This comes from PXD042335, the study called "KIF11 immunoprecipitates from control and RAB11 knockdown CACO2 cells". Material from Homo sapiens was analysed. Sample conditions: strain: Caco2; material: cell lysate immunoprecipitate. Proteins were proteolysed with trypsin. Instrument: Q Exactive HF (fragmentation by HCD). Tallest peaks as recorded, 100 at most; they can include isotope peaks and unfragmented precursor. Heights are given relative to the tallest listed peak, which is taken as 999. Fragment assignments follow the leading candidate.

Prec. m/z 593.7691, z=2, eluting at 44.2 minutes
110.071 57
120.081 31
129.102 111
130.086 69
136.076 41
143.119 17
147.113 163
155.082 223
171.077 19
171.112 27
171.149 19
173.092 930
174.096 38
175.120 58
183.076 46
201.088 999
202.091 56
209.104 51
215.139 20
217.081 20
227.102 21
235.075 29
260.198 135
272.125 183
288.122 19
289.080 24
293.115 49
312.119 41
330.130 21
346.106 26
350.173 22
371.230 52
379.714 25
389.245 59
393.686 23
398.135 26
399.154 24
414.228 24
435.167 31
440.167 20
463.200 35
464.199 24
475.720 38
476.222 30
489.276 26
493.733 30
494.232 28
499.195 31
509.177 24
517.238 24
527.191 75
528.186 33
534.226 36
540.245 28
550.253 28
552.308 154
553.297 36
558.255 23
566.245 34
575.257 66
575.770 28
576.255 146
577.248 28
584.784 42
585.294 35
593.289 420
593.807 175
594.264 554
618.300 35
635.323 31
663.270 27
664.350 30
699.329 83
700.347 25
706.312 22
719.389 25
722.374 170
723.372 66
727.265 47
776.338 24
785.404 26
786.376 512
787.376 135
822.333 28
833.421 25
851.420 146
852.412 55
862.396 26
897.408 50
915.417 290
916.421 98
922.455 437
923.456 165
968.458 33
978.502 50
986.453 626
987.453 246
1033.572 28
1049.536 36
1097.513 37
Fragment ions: 147.113 (y1 +K), 260.198 (y2 +I), 389.245 (y3 +Q(deam)), 552.308 (y4 +Y), 699.329 (y5 +M(ox)), 350.173 (y5++), 786.376 (y6 +S), 393.686 (y6++), 915.417 (y7 +E), 986.453 (y8 +A), 493.733 (y8++), 558.255 (y9++ +E), 201.088 (b2 +AE), 272.125 (b3 +A), 129.102 (y1-H2O), 130.086 (y1-NH3), 371.230 (y3-H2O), 722.374 (y6-CH4SO), 851.420 (y7-CH4SO), 897.408 (y7-H2O), 922.455 (y8-CH4SO), 968.458 (y8-H2O), 183.076 (b2-H2O), 173.092 (a2), 217.081 (ES internal), 235.075 (SM(ox) internal), 288.122 (AES internal), 293.115 (YQ(deam) internal), 312.119 (EAE-H2O internal), 330.130 (EAE internal), 136.076 (immonium Y), 174.096 (a2 M+1), 202.091 (b2 M+1), 494.232 (y8++ M+1), 723.372 (y6-CH4SO M+1), 787.376 (y6 M+1), 916.421 (y7 M+1), 923.456 (y8-CH4SO M+1), 987.453 (y8 M+1)
Suggested sequence: AEAESM(ox)YQ(deam)IK
Assignment confidence: firm, 99%
Also possible: none
Molecular formula: C50H79N11O20S
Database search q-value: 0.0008
From protein: Keratin, type II cytoskeletal 8 (KRT8, P05787)
Taxon: Homo sapiens
Order not shown by the fragments: none